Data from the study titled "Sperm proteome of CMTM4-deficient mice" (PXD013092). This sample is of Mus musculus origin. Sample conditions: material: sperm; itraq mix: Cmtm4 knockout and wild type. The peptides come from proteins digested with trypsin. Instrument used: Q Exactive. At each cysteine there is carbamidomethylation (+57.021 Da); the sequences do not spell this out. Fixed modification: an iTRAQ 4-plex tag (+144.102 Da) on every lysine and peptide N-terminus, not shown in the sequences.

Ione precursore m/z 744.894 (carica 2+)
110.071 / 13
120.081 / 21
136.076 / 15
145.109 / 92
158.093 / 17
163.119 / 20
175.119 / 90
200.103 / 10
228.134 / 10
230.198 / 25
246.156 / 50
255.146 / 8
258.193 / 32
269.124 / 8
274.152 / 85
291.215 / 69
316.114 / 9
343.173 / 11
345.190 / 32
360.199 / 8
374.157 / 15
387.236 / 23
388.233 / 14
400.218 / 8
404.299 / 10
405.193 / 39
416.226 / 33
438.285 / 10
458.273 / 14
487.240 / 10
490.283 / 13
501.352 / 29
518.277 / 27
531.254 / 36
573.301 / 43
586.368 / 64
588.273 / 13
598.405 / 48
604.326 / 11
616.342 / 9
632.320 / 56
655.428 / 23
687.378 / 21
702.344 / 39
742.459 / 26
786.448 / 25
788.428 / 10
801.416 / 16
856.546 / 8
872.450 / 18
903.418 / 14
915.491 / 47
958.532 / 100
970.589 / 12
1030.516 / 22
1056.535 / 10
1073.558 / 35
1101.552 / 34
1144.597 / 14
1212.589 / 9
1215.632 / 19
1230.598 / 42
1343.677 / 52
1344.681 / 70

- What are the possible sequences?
  EAAN(deam)GISDLINAR - 99%

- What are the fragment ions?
  y9 958.53 | intact tag 145.11 | y1 175.12 | b1 274.15 | y5 586.37 | y2 246.16 | b4 531.25 | y10 1073.56 | b3 416.23 | b2 345.19 | y12 1215.63 | y1-NH3 158.09 | a3 388.23 | b8 903.42 | y11 1144.60 | b5 588.27 | y3-NH3 343.17 | y10-NH3 1056.54 | y7 788.43 | y3 360.20
Looks chimeric with: LEADEVAAQLER/2 at m/z 744.39, with b2 387.24 | b3 458.27 | b4 573.30 | y5 616.34 | y6 687.38 | b5 702.34 | y7 786.45 | b6 801.42 | b7 872.45 | y8 915.49 | y9 1030.52 | y10 1101.55 | y11 1230.60